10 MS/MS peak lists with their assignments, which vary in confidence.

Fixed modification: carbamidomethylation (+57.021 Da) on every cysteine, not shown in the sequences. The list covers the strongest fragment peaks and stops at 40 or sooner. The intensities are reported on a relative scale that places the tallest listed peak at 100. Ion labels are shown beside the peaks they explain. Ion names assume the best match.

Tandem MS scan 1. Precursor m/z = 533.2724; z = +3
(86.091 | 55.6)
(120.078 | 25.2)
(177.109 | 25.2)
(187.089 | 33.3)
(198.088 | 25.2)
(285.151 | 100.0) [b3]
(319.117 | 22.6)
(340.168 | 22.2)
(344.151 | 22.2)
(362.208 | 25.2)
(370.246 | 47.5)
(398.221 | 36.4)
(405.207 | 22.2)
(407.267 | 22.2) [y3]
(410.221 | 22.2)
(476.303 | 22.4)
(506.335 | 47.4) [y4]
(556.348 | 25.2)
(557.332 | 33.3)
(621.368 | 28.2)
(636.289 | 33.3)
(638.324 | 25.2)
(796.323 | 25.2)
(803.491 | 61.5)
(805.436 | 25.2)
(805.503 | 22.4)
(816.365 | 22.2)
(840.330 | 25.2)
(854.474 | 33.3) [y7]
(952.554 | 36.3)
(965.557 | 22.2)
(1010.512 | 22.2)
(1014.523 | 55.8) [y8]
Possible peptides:
  VANIWCSFNVFLK	0.90

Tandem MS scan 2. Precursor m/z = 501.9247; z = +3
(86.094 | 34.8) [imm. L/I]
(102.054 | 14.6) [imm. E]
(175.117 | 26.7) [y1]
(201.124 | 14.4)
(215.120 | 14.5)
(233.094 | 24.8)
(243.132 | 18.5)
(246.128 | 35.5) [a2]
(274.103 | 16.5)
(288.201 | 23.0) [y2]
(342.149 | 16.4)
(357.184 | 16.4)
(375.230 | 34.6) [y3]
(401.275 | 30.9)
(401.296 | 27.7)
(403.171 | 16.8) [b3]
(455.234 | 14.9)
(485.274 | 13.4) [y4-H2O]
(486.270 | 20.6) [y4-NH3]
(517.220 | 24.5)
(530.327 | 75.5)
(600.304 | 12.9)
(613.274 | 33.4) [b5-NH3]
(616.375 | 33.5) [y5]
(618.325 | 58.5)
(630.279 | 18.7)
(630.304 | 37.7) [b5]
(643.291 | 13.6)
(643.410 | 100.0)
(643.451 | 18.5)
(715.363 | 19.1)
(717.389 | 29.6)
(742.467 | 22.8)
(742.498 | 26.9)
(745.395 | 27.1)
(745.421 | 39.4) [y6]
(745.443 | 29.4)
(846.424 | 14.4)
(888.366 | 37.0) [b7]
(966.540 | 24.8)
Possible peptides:
  CIENLEELQSLR	0.90

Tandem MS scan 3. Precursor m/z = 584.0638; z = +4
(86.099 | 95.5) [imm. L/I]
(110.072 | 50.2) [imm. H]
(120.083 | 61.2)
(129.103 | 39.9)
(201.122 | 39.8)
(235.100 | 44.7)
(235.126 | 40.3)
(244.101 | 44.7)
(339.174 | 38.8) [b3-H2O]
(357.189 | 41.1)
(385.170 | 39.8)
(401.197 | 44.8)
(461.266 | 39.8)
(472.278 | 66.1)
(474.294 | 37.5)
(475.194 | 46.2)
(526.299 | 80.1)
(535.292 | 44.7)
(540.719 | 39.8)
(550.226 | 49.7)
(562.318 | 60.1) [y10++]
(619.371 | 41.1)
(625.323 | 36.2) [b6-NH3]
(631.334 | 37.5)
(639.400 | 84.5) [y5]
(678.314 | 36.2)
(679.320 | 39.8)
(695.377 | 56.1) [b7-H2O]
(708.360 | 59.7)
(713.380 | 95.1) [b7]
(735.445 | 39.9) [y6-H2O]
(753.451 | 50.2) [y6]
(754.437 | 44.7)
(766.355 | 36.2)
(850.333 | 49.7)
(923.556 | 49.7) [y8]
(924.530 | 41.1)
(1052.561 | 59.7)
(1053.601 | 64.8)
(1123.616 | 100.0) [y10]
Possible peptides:
  QDLLTAAPASEIAEGLNLHTIR	0.60

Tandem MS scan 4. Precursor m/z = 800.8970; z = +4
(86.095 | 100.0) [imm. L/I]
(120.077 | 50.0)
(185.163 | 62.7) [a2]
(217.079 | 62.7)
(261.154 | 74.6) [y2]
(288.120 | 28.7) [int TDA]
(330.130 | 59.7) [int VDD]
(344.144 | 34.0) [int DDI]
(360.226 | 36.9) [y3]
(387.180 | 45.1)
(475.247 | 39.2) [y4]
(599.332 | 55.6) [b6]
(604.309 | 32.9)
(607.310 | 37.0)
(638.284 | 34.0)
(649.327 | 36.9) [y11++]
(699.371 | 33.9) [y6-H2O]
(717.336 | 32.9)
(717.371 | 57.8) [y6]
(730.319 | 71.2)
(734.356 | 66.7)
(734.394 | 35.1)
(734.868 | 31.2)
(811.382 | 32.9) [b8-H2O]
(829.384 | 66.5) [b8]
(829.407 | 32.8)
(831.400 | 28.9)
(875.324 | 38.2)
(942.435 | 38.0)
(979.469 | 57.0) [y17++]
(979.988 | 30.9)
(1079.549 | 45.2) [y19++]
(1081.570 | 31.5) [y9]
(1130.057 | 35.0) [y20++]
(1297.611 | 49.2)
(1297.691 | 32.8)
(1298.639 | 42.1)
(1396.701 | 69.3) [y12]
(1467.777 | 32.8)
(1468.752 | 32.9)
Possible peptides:
  VLTDAVDDITSIDDFLAVSENHILEDVNK	0.90

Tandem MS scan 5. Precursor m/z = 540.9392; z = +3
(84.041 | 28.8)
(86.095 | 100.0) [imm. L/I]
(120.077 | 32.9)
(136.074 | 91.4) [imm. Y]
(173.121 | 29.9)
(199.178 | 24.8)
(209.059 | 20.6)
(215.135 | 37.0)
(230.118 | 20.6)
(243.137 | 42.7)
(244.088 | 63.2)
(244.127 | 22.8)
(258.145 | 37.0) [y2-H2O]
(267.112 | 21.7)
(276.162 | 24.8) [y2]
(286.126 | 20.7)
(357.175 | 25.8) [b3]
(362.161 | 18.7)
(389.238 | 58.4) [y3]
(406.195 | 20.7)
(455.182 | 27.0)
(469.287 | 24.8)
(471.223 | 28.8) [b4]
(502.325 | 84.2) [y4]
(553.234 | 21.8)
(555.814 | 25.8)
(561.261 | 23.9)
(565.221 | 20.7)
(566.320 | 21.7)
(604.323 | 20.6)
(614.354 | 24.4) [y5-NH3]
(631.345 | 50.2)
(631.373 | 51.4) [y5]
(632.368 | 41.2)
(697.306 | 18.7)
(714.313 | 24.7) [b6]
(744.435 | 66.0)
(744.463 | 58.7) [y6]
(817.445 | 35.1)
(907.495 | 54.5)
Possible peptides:
  DQLNDQYLELLEK	0.99

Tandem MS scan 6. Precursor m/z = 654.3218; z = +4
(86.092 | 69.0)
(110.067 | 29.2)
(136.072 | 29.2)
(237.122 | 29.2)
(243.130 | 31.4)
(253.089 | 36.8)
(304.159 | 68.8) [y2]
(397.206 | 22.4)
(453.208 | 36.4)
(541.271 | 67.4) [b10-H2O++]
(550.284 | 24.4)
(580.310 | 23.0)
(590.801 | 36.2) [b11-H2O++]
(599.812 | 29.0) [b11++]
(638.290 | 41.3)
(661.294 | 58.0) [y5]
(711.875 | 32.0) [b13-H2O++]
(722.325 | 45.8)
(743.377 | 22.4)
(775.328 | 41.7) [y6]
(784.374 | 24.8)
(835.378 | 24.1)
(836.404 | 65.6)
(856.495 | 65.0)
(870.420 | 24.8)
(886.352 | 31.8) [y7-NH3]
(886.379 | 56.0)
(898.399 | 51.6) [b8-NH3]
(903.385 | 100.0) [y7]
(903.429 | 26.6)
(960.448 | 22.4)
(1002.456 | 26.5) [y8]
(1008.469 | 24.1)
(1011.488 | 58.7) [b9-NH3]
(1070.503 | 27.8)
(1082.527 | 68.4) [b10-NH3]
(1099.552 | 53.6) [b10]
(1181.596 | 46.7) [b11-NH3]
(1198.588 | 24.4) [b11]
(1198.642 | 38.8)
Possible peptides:
  QTDDLRGEIAVLEATVQNNQDER	0.90

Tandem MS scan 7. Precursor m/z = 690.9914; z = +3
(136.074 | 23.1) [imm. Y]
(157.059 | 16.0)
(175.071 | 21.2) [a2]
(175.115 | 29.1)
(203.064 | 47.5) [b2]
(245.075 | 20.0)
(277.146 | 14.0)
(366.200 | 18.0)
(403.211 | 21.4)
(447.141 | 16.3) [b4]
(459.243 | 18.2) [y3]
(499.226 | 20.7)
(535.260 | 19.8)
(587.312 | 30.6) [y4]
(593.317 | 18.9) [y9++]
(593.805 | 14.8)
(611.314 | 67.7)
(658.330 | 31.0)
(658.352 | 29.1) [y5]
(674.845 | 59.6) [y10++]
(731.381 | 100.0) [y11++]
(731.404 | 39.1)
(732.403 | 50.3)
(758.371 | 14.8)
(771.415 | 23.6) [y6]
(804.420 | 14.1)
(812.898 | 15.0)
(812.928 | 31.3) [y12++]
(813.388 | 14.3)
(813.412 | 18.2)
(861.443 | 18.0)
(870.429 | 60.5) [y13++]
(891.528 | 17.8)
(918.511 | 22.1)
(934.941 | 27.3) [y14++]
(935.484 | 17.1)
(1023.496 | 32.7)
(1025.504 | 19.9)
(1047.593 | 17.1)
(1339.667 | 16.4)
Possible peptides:
  SDEDYLYREELAQFHR	0.90

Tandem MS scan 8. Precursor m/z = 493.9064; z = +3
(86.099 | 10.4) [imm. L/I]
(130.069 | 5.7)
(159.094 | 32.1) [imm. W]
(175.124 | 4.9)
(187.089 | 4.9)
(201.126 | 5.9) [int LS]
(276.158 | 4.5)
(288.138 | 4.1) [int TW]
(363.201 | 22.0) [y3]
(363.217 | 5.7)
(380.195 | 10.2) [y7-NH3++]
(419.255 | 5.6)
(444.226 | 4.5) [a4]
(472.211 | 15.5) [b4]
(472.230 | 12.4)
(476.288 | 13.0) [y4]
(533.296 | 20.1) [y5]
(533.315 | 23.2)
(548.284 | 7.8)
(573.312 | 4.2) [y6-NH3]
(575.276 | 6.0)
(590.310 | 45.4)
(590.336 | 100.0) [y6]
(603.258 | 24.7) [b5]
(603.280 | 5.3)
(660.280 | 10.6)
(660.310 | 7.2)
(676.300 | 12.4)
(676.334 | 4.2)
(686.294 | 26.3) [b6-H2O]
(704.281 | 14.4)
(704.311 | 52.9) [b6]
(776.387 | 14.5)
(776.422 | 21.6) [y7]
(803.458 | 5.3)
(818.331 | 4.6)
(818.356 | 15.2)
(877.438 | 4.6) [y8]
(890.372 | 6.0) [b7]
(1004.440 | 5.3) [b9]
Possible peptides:
  DRAEMTWGGLSTR	0.99

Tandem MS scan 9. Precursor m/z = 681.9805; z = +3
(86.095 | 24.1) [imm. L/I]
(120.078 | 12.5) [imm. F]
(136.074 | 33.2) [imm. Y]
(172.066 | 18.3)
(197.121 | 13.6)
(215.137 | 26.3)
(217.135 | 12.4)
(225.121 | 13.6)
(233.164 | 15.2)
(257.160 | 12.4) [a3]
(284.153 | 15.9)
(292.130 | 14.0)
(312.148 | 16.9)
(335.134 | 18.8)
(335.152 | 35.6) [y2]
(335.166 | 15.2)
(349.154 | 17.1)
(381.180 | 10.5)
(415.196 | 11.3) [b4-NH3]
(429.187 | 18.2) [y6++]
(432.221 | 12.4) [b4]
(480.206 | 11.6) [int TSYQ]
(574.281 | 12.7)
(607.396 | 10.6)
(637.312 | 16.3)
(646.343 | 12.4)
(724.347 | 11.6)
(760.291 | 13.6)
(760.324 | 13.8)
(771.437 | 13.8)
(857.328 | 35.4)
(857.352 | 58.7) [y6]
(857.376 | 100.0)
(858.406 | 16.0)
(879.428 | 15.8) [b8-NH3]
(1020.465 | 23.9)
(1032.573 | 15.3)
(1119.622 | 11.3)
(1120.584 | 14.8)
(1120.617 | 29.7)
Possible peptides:
  GNIFLTSYQYPFYDCR	0.60

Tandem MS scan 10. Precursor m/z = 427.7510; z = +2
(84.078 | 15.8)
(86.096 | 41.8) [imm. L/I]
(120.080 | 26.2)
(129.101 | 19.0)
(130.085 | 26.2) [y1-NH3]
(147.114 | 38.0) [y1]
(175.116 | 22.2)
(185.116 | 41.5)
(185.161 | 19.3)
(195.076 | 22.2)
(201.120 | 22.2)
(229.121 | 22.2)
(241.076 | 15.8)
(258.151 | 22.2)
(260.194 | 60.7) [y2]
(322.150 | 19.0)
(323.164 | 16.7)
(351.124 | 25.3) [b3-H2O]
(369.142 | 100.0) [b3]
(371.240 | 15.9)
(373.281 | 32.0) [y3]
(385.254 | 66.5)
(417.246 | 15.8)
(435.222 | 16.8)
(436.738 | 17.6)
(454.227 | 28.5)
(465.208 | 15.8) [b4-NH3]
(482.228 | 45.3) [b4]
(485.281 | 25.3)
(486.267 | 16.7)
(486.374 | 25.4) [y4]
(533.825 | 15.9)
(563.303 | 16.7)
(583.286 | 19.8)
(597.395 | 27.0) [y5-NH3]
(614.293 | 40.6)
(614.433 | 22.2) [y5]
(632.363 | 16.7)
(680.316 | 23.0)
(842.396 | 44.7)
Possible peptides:
  [Gln->pyro-Glu]-QEQLLLK	0.99

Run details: The biological source of the sample is Homo sapiens. Deep one-shot shotgun proteome profiling of an adult human dermal fibroblast cell line using a two-meter monolithic silica C18 capillary column without prefractionation. Triplicate measurements were merged to build a customised protein database for a project on iPS cells. The proteins were cleaved with trypsin. Mass spectrometer used: TripleTOF 5600.